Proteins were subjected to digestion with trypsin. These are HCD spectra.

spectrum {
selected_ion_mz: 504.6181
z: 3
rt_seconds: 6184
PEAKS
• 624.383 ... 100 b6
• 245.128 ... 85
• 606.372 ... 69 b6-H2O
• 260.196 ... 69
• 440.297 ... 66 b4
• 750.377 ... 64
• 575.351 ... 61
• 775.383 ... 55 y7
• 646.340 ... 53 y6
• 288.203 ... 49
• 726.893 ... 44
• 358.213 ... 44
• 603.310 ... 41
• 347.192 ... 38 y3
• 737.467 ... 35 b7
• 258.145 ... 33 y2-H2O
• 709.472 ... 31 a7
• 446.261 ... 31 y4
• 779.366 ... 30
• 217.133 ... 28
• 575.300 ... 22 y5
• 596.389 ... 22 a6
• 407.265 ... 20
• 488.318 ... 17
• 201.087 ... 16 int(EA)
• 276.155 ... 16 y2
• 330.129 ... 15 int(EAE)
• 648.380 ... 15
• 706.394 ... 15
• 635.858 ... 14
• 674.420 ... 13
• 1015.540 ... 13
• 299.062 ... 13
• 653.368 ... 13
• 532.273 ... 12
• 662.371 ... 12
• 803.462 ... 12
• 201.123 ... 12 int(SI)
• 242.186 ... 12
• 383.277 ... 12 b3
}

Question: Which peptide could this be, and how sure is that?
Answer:
* RIIGPSIEAEVAEK (99%)

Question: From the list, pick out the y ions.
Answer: y2, y3, y4, y5, y6 and y7.

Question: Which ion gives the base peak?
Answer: m/z 624.383 is labelled b6, which refers to the first 6 residues (RIIGPS), charge 1+.

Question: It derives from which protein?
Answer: Trigger factor (tig, Q8KB57), residues 56 to 69.